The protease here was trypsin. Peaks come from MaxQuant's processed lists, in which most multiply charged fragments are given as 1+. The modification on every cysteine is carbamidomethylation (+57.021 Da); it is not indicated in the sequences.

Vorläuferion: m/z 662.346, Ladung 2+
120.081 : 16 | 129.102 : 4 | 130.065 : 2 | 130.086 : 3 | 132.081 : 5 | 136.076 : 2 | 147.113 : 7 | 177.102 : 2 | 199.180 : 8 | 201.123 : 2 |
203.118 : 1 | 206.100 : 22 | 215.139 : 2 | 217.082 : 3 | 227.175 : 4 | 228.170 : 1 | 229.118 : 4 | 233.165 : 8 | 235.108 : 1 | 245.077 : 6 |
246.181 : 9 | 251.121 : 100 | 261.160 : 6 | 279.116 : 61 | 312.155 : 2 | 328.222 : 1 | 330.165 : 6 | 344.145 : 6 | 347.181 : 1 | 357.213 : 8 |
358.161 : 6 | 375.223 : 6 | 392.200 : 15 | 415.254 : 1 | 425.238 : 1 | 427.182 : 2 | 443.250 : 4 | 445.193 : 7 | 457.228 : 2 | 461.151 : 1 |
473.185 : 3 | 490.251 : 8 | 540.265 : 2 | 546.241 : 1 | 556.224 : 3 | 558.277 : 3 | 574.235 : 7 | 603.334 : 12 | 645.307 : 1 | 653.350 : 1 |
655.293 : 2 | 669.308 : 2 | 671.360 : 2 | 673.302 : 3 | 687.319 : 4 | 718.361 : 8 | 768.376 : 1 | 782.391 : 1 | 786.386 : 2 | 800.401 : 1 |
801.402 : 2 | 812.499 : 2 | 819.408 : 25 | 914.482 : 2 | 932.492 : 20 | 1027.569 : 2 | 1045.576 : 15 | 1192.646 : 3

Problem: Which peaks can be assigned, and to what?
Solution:
147.11  y1
246.18  y2
375.22  y3
490.25  y4
603.33  y5
718.36  y6
819.41  y7
932.49  y8
1045.58  y9
1192.65  y10
279.12  b2
392.20  b3
129.10  y1-H2O
130.09  y1-NH3
228.17  y2-H2O
357.21  y3-H2O
801.40  y7-H2O
914.48  y8-H2O
1027.57  y9-H2O
251.12  a2
199.18  internal-LL-CO
201.12  internal-DL-CO
215.14  internal-LT
217.08  internal-TD
227.18  internal-LL
229.12  internal-DL
233.17  internal-FL-CO
245.08  internal-DE
261.16  internal-FL
312.16  internal-LTD-H2O
328.22  internal-LLT
330.17  internal-LTD
344.15  internal-DLD
358.16  internal-LDE
443.25  internal-LLTD
445.19  internal-TDLD
457.23  internal-LDEV
473.19  internal-DLDE
120.08  imm(F)

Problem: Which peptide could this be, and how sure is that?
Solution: MFLLTDLDEVK - very strong, 99%

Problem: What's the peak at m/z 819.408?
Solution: The ion observed at m/z 819.408 is y7. It represents the last 7 residues (TDLDEVK), charge 1+.

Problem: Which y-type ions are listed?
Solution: y1, y2, y3, y4, y5, y6, y7, y8, y9 and y10.